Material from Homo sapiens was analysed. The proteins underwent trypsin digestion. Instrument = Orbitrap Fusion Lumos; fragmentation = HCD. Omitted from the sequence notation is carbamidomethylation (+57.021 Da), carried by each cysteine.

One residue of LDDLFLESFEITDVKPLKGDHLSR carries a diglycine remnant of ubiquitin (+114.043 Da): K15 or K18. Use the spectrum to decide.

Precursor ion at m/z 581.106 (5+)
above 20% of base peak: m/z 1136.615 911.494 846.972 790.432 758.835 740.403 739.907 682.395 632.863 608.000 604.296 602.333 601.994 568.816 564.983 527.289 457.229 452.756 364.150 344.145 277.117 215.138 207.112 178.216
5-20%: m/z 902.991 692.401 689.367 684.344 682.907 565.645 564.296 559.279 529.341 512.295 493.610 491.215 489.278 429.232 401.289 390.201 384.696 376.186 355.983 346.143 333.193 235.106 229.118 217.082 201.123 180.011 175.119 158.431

y_9(2+) at 568.816 and y_9 at 1136.615 can be matched with the modification on K18, but not with it on K15. It is on K18, making the peptide LDDLFLESFEITDVKPLK[+114.0429]GDHLSR.

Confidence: 0.99
Interpreted peaks:
y_1: 175.119
y_4: 512.295
y_6: 684.344
y_9: 1136.615
y_9(2+): 568.816
y_10(2+): 632.863
y_11(2+): 682.395
y_12(2+): 739.907
y_12(3+): 493.610
y_13(2+): 790.432
y_13(3+): 527.289
y_14(2+): 846.972
y_14(3+): 564.983
y_15(2+): 911.494
y_15(3+): 608.000
b_2: 229.118
b_3: 344.145
b_4: 457.229
b_5: 604.296
y_15-NH3(2+): 902.991
a_2: 201.123
a_4: 429.232
int(SF-CO): 207.112
int(IT): 215.138
int(ES): 217.082
int(SF): 235.106
int(FE): 277.117
int(ESF): 364.150
int(DLF): 376.186
int(FLE): 390.201
int(DDLF): 491.215
y_12(2+)+i: 740.403